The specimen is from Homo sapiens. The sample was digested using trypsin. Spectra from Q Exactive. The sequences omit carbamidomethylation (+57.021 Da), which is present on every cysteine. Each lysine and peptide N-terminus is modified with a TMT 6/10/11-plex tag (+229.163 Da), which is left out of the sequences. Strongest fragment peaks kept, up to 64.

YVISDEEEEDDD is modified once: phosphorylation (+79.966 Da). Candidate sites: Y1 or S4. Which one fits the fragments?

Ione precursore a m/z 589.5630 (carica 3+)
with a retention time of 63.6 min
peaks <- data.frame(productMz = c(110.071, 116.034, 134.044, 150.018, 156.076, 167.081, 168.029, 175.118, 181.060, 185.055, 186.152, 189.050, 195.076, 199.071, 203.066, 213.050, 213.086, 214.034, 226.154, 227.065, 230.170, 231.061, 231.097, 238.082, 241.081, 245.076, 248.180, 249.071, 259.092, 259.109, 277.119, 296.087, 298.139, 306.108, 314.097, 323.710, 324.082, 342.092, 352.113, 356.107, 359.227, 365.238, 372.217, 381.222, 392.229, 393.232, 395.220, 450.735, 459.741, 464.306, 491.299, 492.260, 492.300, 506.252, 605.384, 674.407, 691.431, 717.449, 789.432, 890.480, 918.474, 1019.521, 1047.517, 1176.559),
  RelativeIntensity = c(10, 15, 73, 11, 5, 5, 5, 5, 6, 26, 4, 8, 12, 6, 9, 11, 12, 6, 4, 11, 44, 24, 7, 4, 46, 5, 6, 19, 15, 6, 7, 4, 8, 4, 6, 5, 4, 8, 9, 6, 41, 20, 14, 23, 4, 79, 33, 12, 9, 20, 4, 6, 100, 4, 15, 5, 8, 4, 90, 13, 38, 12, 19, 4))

Fits S4, not Y1: b1 at 393.232, b2 at 492.300 and b3 at 605.384. The modification is on S4: YVIS[+79.9663]DEEEEDDD.

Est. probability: 0.99
Peak assignments: 492.300 = b2; 789.432 = b5-H3PO4; 393.232 = b1; 134.044 = y1; 241.081 = internal EE-H2O; 230.170 = tag ion; 918.474 = b6-H3PO4; 231.061 = y2-H2O; 464.306 = a2; 365.238 = a1; 1047.517 = b7-H3PO4; 249.071 = y2; 605.384 = b3; 116.034 = y1-H2O; 259.092 = internal EE; 227.065 = internal DE-H2O; 231.097 = internal EE-CO; 245.076 = internal DE; 674.407 = b4-H3PO4; 1176.559 = b8-H3PO4